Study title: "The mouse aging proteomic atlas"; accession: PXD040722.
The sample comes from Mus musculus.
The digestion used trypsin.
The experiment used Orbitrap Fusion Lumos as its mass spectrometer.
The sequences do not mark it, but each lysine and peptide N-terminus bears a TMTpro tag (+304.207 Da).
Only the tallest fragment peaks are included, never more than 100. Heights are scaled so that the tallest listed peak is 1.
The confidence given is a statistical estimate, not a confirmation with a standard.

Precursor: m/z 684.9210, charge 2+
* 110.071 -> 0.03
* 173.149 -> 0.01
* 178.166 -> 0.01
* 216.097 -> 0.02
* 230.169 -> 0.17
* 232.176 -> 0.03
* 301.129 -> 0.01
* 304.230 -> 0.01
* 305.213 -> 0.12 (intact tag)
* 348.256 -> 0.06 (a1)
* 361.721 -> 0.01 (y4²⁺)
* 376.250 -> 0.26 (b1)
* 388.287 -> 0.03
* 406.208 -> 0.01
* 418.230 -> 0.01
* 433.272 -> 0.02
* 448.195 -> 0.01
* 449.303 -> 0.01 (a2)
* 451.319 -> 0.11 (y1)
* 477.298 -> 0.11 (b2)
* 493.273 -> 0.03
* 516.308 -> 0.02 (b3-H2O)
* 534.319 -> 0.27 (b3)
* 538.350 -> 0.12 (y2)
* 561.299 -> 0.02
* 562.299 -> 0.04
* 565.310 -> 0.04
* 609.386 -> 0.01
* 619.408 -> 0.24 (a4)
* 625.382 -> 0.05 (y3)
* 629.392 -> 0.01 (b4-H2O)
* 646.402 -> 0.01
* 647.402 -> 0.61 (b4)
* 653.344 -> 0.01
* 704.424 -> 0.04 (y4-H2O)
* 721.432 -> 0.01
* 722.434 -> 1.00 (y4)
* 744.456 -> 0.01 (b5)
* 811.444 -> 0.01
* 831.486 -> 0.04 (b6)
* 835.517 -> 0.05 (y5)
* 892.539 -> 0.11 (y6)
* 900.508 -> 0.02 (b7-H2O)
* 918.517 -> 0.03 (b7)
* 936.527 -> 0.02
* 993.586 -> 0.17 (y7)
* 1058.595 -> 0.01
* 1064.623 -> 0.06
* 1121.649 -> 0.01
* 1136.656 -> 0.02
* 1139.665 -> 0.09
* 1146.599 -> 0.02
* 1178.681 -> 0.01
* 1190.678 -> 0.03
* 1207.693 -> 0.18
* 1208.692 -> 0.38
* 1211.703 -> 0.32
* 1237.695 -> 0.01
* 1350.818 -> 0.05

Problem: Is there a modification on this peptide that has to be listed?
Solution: No.

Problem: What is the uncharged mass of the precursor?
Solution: Using (m/z − 1.00728) × 2, the mass is 1367.827 Da.

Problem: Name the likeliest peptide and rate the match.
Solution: ATGLPSSK (99%)

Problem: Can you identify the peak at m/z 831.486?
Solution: Ion b6 is the peak at m/z 831.486: the first 6 residues (ATGLPS), charge 1+.